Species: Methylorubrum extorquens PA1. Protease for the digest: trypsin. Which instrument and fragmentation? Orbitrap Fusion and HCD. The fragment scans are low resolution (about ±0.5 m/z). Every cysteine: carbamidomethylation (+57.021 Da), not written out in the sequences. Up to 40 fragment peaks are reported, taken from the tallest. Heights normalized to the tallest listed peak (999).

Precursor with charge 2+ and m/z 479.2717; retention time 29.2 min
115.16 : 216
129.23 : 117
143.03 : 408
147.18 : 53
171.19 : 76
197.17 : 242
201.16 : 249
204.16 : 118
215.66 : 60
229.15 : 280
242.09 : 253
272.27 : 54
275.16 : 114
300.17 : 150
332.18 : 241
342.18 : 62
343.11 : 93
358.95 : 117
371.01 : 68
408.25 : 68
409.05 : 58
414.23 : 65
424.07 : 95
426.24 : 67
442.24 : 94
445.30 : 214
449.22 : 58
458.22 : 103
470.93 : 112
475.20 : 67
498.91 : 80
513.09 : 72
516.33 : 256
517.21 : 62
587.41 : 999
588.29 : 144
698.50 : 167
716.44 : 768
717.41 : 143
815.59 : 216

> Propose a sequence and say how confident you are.
AAVEAALGAGK
Chance of being right: 0.99
Next best: none found

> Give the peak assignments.
147.18 y1
204.16 y2
275.16 y3
332.18 y4
445.30 y5
516.33 y6
587.41 y7
716.44 y8
358.95 y8 2+
815.59 y9
408.25 y9 2+
143.03 b2
242.09 b3
442.24 b5
115.16 a2
414.23 a5
517.21 y6 iso1
588.29 y7 iso1
717.41 y8 iso1

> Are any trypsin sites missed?
The peptide contains none.

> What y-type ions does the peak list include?
y1, y2, y3, y4, y5, y6, y7, y8 and y9.

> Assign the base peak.
That's y7 at m/z 587.41, in other words the last 7 residues (AALGAGK), charge 1+.